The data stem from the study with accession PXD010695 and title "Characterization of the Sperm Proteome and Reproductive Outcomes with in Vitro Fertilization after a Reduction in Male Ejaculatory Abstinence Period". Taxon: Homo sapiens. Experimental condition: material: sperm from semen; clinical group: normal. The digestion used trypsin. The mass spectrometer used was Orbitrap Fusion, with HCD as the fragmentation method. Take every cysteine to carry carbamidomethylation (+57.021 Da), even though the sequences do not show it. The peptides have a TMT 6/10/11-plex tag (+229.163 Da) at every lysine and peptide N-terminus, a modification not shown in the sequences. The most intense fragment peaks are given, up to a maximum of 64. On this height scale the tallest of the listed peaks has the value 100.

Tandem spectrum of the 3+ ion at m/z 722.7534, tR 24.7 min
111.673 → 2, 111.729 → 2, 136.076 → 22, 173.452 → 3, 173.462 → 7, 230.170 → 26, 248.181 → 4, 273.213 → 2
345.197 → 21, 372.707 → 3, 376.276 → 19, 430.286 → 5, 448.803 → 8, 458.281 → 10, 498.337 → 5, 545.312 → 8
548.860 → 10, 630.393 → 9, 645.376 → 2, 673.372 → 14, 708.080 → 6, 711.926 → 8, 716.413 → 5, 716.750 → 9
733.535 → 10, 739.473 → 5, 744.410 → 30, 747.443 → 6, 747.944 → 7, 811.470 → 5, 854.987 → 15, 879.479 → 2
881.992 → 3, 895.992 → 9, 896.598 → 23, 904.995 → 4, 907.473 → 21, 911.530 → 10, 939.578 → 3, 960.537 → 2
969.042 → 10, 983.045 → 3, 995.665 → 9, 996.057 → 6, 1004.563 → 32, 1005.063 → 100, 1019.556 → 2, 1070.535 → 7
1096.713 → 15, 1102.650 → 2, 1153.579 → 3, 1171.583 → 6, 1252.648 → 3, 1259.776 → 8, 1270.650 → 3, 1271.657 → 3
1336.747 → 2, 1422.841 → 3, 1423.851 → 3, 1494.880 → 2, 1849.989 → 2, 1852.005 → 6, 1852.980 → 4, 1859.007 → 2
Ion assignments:
- 376.28: y1 +K
- 733.54: y2 +K
- 896.60: y3 +Y
- 448.80: y3²⁺
- 995.67: y4 +V
- 498.34: y4²⁺
- 1096.71: y5 +T
- 548.86: y5²⁺
- 1259.78: y6 +Y
- 630.39: y6²⁺
- 1422.84: y7 +Y
- 711.93: y7²⁺
- 747.44: y8²⁺ +A
- 811.47: y9²⁺ +Q
- 854.99: y10²⁺ +S
- 911.53: y11²⁺ +I
- 345.20: b1 +D
- 458.28: b2 +I
- 545.31: b3 +S
- 673.37: b4 +Q
- 744.41: b5 +A
- 907.47: b6 +Y
- 1070.54: b7 +Y
- 1171.58: b8 +T
- 1270.65: b9 +V
- 895.99: b11²⁺ +YK
- 1153.58: b8-H2O
- 1252.65: b9-H2O
- 430.29: a2
- 645.38: a4
- 716.41: a5
- 879.48: a6
- 716.75: p-H2O³⁺
- 136.08: immonium Y
- 230.17: whole tag
- 747.94: y8²⁺ isotope
- 1271.66: b9 isotope
- 1423.85: y7 isotope
Potential peptides:
* DISQAYYTVYKK (very strong, 99%)
Modified residues: only the fixed ones; Chemical formula: C93[13C]12H163N18[15N]3O27; Calculated monoisotopic mass: 2165.2341 Da; Precursor mass error: +2.0 ppm; Intensity explained: 63%; Bond coverage: 11 of 11; From protein: Annexin A3 (ANXA3, P12429); Species: Homo sapiens; Neutral mass: 2165.238 Da; Residues the ladder does not order: none